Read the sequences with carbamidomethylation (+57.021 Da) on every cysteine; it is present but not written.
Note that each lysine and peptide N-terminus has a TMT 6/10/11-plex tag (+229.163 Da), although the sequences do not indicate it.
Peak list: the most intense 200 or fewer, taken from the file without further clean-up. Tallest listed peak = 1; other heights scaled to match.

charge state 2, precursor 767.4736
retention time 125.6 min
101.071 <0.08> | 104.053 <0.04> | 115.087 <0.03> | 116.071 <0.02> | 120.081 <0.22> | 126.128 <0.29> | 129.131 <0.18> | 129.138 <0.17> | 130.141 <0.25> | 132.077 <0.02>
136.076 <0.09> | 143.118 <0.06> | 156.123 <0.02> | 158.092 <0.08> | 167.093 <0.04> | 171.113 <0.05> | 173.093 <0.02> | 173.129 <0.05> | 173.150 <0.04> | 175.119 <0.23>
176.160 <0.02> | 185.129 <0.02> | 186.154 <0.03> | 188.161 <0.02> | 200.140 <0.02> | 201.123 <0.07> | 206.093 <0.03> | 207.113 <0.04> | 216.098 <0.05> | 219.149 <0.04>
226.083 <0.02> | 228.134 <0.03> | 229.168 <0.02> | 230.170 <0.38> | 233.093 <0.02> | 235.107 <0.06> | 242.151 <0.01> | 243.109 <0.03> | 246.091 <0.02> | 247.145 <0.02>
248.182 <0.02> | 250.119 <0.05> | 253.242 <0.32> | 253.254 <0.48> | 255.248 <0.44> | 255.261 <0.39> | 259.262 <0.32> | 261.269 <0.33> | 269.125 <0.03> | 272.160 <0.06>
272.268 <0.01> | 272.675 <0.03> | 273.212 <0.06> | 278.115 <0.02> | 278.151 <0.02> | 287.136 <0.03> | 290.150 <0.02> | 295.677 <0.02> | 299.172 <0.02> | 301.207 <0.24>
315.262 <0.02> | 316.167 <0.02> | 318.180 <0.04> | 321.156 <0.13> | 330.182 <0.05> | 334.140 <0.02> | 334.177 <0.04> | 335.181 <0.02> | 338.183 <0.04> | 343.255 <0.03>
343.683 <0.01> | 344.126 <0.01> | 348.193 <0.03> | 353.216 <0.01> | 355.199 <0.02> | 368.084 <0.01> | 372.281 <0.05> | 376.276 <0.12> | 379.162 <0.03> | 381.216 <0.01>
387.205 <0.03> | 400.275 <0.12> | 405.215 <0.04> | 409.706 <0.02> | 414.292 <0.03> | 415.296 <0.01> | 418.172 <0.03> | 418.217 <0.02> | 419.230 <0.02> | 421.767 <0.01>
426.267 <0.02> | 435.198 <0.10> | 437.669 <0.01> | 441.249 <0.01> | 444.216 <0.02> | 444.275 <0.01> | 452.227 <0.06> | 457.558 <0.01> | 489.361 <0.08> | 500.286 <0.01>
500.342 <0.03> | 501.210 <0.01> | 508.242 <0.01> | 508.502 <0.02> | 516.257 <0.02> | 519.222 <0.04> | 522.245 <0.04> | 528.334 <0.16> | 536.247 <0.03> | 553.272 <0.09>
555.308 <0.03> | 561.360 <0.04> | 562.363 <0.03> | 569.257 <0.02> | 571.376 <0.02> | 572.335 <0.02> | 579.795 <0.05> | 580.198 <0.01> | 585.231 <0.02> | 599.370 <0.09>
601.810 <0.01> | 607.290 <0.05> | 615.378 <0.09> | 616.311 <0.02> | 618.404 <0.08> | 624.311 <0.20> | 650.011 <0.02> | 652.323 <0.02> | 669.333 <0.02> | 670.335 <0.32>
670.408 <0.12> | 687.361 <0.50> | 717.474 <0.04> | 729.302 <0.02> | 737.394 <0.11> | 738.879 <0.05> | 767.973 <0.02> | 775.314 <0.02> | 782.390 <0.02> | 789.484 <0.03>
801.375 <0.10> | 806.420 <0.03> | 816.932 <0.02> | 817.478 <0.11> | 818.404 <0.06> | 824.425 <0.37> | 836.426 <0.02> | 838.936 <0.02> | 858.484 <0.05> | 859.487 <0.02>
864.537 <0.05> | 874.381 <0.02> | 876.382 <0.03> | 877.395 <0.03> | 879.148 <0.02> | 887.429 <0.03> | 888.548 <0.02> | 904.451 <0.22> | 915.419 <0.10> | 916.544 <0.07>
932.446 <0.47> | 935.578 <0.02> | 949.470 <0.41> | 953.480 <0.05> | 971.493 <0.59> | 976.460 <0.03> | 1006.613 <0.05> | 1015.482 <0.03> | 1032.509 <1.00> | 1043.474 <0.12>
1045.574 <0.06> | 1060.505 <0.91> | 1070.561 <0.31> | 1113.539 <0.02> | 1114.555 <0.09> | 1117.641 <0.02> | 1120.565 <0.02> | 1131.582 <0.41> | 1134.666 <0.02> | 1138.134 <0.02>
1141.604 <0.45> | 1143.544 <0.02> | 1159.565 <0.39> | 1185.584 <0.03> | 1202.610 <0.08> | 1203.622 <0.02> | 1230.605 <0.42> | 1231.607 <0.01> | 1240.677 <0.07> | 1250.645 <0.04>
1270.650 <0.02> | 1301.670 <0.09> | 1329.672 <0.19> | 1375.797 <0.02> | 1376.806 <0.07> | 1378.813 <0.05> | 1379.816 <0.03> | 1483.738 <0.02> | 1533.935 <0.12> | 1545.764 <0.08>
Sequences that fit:
1. AVQAAFVEIK, strong
Calculated mass: 1532.9332 Da
Precursor mass error: -0.4 ppm
Bond coverage: 9 of 9
Source protein: Cytoplasmic polyadenylation element-binding protein (MGAL_10B089324, A0A8B6GQ68)
Residues: 48-57
Organism: Mytilus galloprovincialis
Precursor neutral mass: 1532.933 Da
Marked peaks: y1 = 376.276 | y2 = 489.361 | y3 = 618.404 | y4 = 717.474 | y5 = 864.537 | y6 = 935.578 | y7 = 1006.613 | y8 = 1134.666 | b1 = 301.207 | b2 = 400.275 | b3 = 528.334 | b4 = 599.370 | b5 = 670.408 | b6 = 817.478 | b7 = 916.544 | y8-NH3 = 1117.641 | a1 = 273.212 | a2 = 372.281 | a3 = 500.342 | a4 = 571.376 | a6 = 789.484 | a7 = 888.548 | precursor = 1533.935 | imm. Q = 101.071 | imm. F = 120.081 | intact tag = 230.170 | reporter ion = 126.128 | reporter ion = 129.131 | reporter ion = 129.138 | reporter ion = 130.141
Probably mixed in: GREDMNQVAVFSLATNYR [z=3] - y1 = 175.119 | y2 = 338.183 | y3 = 452.227 | y4 = 553.272 | b3 = 572.335 | y5 = 624.311 | b4 = 687.361 | y6 = 737.394 | b5 = 818.404 | y7 = 824.425 | b6 = 932.446 | y8 = 971.493 | b7 = 1060.505 | y9 = 1070.561 | y10 = 1141.604 | b8 = 1159.565 | b9 = 1230.605 | b10 = 1329.672

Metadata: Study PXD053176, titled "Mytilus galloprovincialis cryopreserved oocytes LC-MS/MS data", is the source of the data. Organism of origin: Mytilus galloprovincialis. Conditions of this sample: material: oocytes; multiplexed conditions: seawater control, DMSO 1.5 M, ethylene glycol 1.5 M, each cryoprotectant with flash freezing or monitored slow freezing; fraction: 5. Digested with trypsin. The experiment used LTQ Orbitrap Elite as its mass spectrometer.